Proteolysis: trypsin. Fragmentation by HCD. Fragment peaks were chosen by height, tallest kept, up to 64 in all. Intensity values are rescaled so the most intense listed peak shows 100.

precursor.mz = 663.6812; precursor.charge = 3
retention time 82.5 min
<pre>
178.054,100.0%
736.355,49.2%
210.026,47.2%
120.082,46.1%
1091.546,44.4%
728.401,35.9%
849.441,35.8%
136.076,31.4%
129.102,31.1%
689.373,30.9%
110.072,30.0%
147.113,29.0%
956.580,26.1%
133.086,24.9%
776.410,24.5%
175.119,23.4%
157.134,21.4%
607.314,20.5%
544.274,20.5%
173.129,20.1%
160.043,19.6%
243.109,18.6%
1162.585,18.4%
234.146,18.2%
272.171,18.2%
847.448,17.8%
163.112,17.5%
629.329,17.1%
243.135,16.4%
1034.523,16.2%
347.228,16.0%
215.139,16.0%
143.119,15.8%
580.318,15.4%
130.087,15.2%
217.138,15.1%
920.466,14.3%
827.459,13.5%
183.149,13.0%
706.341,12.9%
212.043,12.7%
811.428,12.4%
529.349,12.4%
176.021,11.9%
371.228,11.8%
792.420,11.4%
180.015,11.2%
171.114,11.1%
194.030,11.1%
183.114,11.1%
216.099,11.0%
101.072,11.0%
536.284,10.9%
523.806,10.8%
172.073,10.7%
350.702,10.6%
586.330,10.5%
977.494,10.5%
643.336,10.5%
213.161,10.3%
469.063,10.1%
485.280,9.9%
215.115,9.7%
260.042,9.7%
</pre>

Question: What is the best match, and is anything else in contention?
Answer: AIKNDSVVAGGGAIEMELSK
Match confidence: confident, 99%

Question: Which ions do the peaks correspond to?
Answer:
y1-H2O 129.102
y1-NH3 130.087
y1 147.113
a2 157.134
int GGG 172.073
y2 234.146
int AGGG 243.109
y3 347.228
y5 607.314
b6 629.329
b7 728.401
y6 736.355
b8 827.459
y7 849.441
y8 920.466
y9 977.494
y10 1034.523
y11 1091.546
y12 1162.585

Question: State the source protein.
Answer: T-complex protein 1 subunit eta (CCT7, Q99832), residues 399 to 418.